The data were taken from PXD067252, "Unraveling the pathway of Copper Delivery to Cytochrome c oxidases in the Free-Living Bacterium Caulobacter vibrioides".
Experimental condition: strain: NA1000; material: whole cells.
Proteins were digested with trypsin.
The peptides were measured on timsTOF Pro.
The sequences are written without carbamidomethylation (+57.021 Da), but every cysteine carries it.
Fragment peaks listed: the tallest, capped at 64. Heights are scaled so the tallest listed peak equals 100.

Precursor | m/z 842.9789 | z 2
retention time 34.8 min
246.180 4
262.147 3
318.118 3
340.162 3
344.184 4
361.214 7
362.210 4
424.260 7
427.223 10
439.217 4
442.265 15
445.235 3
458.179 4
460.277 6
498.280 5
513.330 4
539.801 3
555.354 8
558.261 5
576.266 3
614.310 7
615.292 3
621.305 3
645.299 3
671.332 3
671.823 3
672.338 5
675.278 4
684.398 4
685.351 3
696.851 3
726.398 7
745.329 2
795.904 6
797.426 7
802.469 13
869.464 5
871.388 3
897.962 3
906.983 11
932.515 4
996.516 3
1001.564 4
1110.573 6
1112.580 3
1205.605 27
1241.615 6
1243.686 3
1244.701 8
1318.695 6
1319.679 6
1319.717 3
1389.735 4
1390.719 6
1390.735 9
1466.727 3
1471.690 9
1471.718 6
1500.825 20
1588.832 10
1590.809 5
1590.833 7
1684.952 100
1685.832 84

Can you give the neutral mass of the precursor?
The m/z less the proton mass (1.00728), all multiplied by 2, is 1683.943 Da.

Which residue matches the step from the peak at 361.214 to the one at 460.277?
Gap 99.063: valine (V), residue mass 99.068.

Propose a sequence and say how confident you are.
ALKELEAQGATLVDVK
Est. probability: 0.99

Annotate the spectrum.
y2 at 246.18, y3-NH3 at 344.18, y3 at 361.21, b4-H2O at 424.26, b4 at 442.27, y4 at 460.28, b5 at 555.35, b6 at 684.40, y8 at 802.47, y10 at 1001.56, b11 at 1112.58, y12 at 1243.69, y14 at 1500.83, precursor at 1684.95

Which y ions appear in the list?
y2, y3, y4, y8, y10, y12 and y14.

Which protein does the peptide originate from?
Enantioselective peptide amidase (CCNA_02558, A0A0H3C9E2), residues 323 to 338.